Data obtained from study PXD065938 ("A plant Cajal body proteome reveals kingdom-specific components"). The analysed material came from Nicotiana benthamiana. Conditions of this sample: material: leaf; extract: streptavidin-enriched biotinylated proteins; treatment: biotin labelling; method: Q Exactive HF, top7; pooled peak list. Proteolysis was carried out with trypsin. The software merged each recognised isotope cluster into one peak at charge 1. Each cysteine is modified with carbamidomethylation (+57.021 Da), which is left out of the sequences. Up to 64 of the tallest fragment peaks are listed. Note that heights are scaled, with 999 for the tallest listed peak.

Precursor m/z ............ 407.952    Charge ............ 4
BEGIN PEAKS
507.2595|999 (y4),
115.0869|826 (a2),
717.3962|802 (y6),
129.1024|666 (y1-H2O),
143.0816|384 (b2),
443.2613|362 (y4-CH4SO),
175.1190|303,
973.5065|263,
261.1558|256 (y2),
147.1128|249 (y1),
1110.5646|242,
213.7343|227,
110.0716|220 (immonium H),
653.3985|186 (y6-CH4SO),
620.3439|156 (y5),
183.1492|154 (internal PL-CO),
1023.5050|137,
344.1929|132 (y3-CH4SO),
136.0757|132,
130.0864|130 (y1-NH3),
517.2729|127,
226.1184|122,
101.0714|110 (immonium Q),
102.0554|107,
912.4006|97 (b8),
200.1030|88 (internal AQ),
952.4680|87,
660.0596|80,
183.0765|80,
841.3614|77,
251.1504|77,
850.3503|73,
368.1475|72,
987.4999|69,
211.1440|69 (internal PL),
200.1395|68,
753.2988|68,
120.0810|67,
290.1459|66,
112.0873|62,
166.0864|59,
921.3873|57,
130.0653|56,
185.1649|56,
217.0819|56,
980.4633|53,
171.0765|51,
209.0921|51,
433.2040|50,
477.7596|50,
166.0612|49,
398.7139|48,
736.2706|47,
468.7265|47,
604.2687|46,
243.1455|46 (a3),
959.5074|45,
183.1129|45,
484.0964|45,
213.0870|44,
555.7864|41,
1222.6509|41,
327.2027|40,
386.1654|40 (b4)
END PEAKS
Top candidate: AAQDHM[Oxidation]KNPLVM[Oxidation]NK
Estimated confidence: confident
Competing matches: none in contention
Modified residues: oxidation on M6 and oxidation on M12; Chemical formula: C67H113N21O22S2; Observed mass: 1627.779 Da; Order taken from the database: Q3-D4, H5-N8, V11-M12